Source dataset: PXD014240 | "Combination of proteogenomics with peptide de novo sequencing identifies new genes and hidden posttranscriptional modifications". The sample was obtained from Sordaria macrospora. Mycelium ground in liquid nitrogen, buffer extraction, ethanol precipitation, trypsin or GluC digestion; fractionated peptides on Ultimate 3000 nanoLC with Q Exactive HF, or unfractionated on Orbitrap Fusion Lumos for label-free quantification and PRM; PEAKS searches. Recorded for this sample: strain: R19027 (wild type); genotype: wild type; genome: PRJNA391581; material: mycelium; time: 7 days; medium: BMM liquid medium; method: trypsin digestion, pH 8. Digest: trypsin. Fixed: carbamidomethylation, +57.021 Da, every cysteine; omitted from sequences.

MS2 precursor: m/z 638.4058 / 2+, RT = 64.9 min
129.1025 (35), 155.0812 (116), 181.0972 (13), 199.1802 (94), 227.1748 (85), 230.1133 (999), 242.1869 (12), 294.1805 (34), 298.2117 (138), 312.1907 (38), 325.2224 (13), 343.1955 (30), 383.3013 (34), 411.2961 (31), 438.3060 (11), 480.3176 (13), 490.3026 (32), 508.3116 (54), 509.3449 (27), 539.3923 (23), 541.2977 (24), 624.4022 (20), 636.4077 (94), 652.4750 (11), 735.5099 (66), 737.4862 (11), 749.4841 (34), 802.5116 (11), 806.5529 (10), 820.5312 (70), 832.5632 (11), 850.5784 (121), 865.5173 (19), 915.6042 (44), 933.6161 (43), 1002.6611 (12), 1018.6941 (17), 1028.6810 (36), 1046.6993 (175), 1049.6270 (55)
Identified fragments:
230.1133 → y3
343.1955 → y4
541.2977 → y6
865.5173 → y9
1049.6270 → y11
227.1748 → b2
298.2117 → b3
411.2961 → b4
539.3923 → b5
735.5099 → b7
832.5632 → b8
933.6161 → b9
1046.6993 → b10
915.6042 → b9-18
1028.6810 → b10-18
199.1802 → a2
383.3013 → a4
1018.6941 → a10
155.0812 → internal PG
242.1869 → internal LK
294.1805 → internal PVP
312.1907 → internal PTL
325.2224 → internal KPV
438.3060 → internal LKPV
508.3116 → internal PVPTL
Putative peptide: ILALKPVPTLPGG, very strong
PTMs: none | Bonds covered: 8 of 12 | Precursor neutral mass: 1274.797 Da | Specificity: one end was not made by the enzyme | Order not shown by the fragments: P6-V7, P11-G13